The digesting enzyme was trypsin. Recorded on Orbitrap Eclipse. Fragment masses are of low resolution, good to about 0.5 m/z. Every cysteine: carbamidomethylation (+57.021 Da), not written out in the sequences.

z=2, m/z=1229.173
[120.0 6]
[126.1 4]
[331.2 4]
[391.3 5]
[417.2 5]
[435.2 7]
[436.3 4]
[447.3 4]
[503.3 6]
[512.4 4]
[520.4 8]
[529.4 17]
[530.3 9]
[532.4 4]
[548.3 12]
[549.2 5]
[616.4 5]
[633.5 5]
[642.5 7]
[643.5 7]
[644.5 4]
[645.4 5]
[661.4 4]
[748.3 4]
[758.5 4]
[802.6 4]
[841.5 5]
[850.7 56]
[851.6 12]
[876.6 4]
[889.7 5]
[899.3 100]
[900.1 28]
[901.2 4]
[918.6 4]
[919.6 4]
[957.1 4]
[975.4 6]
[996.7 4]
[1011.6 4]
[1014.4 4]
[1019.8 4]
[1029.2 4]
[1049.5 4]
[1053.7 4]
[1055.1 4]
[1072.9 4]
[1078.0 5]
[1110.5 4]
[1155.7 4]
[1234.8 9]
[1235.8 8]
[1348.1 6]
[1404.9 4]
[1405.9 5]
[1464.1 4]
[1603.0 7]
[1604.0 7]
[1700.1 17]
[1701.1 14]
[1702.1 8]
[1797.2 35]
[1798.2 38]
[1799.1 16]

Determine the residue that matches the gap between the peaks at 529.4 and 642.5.
The gap comes to 113.1. The residue that fits is leucine or isoleucine (L/I), residue mass 113.1.

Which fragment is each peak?
y3: 331.2
a4: 391.3
y5-NH3: 512.4
a5: 520.4
y5: 529.4
b5: 548.3
b5 iso1: 549.2
a6: 633.5
y6: 642.5
b6: 661.4
b7: 758.5
y16++: 850.7
y17++: 899.3
y8: 918.6
y9: 1019.8
b10: 1053.7
y11: 1234.8
y11 iso1: 1235.8
y13: 1404.9
y15: 1603.0
y15 iso1: 1604.0
y16: 1700.1
y16 iso1: 1701.1
y17: 1797.2
y17 iso1: 1798.2

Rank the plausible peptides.
LTGFELPPPTGISQTYILPTGVR, 99%

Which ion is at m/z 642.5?
Identity of m/z 642.5: y6 - the last 6 residues (LPTGVR), charge 1+.

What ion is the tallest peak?
What appears at m/z 899.3 is y17++, namely the last 17 residues (PPPTGISQTYILPTGVR), charge 2+.

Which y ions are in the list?
y3, y5, y6, y8, y9, y11, y13, y15, y16 and y17.

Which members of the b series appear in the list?
b5, b6, b7 and b10.